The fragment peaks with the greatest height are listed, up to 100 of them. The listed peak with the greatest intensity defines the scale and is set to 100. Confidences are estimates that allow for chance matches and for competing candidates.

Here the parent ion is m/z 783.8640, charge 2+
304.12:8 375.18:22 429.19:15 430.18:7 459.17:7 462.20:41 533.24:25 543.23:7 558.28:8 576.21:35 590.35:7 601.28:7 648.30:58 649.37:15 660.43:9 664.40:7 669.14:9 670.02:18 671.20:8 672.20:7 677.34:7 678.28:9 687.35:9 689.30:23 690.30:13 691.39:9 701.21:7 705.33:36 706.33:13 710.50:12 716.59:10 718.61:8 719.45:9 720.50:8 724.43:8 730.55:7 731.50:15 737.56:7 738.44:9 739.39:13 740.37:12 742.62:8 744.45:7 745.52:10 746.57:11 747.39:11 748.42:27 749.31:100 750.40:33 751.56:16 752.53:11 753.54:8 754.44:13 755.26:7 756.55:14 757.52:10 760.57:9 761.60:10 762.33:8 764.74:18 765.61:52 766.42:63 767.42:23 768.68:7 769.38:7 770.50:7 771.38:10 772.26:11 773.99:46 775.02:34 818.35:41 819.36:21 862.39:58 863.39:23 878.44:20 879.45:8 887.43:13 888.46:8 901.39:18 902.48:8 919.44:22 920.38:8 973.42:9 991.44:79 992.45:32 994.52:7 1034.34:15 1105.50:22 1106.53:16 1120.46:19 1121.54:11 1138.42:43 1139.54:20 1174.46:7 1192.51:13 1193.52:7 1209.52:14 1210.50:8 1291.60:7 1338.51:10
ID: VEQ(deam)AFELTDASAER, probability 0.95
Modified residues: deamidation on Q3
Formula: C66H103N17O27
Monoisotopic mass: 1565.7209 Da
Mass error: -4.8 ppm
Intensity explained: 55%
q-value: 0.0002
Fragment annotation:
  304.12 y2
  375.18 y3
  462.20 y4
  533.24 y5
  648.30 y6
  749.31 y7
  862.39 y8
  991.44 y9
  1138.42 y10
  1209.52 y11
  1338.51 y12
  670.02 y12(2+)
  429.19 b4
  576.21 b5
  705.33 b6
  818.35 b7
  919.44 b8
  1034.34 b9
  1105.50 b10
  1192.51 b11
  973.42 y9-H2O
  1120.46 y10-H2O
  558.28 b5-H2O
  687.35 b6-H2O
  901.39 b8-H2O
  1174.46 b11-H2O
  677.34 a6
  649.37 y6 isotope
  706.33 b6 isotope
  750.40 y7 isotope
  819.36 b7 isotope
  863.39 y8 isotope
  920.38 b8 isotope
  992.45 y9 isotope
  1106.53 b10 isotope
  1121.54 y10-H2O isotope
  1139.54 y10 isotope
  1193.52 b11 isotope
  1210.50 y11 isotope

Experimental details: The study profiles the proteome of Salmonella enterica serovar Typhimurium cells infected with the giant phage SPN3US. It compares them with an uninfected culture at 20 minutes post infection. Each sample's gel lane was cut into six slices that were analysed separately. Proteins were cut into peptides with trypsin. The experiment used LTQ Orbitrap Velos as its mass spectrometer. Expect fragment mass errors of up to 0.5 m/z.